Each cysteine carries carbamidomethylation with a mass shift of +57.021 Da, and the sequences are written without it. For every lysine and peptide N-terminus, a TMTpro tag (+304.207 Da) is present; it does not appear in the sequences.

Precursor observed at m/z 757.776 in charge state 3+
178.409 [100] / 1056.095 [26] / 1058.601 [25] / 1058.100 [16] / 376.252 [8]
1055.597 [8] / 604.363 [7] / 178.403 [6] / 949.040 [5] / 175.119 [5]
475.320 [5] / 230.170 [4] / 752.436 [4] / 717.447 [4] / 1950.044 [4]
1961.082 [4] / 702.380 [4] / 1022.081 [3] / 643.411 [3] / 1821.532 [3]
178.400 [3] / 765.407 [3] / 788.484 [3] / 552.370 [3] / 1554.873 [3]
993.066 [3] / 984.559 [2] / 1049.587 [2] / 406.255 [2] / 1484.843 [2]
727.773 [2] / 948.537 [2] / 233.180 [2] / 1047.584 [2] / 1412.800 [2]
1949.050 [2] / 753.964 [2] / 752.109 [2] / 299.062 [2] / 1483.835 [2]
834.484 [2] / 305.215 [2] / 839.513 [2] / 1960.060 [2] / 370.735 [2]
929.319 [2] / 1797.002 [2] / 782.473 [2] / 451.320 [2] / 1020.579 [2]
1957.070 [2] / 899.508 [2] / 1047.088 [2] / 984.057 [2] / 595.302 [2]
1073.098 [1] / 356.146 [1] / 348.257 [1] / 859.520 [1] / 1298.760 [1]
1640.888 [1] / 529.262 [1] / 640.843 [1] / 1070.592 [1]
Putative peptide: AVELAANTKGICFIR, probability 99%
Elemental formula: C89[13C]14H173N23[15N]4O27S; Monoisotopic mass: 2270.3066 Da; Explained intensity: 21%; Bond coverage: 11 of 14; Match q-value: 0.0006; Protein's organism: Homo sapiens
Ions assigned:
175.119	y1
305.215	cleaved tag
348.257	a1
376.252	b1
475.320	b2
595.302	y4
604.363	b3
717.447	b4
753.964	b9(2+)
765.407	y6
782.473	b10(2+)
788.484	b5
834.484	y12(2+)
859.520	b6
948.537	y14(2+)
949.040	y14(2+) M+1
984.057	b13-17(2+)
984.559	b13-17(2+) M+1
1298.760	y8
1412.800	y9
1483.835	y10
1484.843	y10 M+1
1554.873	y11
1797.002	y13

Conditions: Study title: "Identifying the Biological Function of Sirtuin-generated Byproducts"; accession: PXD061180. The sample was obtained from Homo sapiens. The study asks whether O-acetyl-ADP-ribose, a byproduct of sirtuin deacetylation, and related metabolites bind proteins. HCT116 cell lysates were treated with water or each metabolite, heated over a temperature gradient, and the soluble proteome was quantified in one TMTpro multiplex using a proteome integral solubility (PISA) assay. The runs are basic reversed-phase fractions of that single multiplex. Sample conditions: strain: HCT116; material: cell lysate; extract: soluble fraction after 48-58 °C heat gradient; multiplexed treatments: water control, O-acetyl-ADP-ribose, ADP-ribose, nicotinamide, NAD, AMP (1 mM each). Proteins were cut into peptides with trypsin. Setup: Orbitrap Fusion Lumos, HCD.